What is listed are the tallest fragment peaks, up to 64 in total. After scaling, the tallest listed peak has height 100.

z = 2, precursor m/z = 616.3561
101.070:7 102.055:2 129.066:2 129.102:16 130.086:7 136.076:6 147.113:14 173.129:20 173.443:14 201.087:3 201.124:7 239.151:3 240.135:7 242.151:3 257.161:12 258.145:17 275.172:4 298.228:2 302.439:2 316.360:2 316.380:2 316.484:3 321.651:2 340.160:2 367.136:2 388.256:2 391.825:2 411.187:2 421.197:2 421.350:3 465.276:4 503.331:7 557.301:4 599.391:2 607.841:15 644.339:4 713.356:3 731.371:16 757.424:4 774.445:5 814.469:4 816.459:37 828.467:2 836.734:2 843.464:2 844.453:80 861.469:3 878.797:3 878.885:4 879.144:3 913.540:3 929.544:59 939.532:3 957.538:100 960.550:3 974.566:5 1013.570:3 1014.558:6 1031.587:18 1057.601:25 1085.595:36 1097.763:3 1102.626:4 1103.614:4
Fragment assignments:
* 101.070 = imm Q
* 102.055 = imm E
* 129.102 = y_1-H2O
* 130.086 = y_1-NH3
* 147.113 = y_1
* 173.129 = a_2
* 201.087 = internal AE
* 201.124 = b_2
* 242.151 = internal LQ
* 257.161 = y_2-H2O
* 258.145 = y_2-NH3
* 275.172 = y_2
* 388.256 = y_3
* 557.301 = b_5
* 607.841 = precursor-NH3++
* 644.339 = b_6
* 713.356 = b_7-H2O
* 731.371 = b_7
* 816.459 = a_8
* 844.453 = b_8
* 929.544 = a_9
* 939.532 = b_9-H2O
* 957.538 = b_9
* 960.550 = y_8
* 1013.570 = y_9-H2O
* 1014.558 = y_9-NH3
* 1031.587 = y_9
* 1057.601 = a_10
* 1085.595 = b_10
ID: SLAERSSLLQK (99%)
Modifications: none
Elemental formula: C52H94N16O18
Calculated mass: 1230.6932 Da
Intensity explained: 81%
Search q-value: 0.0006
Organism: Homo sapiens
Precursor neutral mass: 1230.698 Da
Residues whose order the peaks leave open: S1-L2, E4-R5

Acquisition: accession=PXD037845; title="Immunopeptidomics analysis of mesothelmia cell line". Origin (species): Homo sapiens. Sample preparation did not include digestion with a protease. MS/MS acquired on Orbitrap Fusion.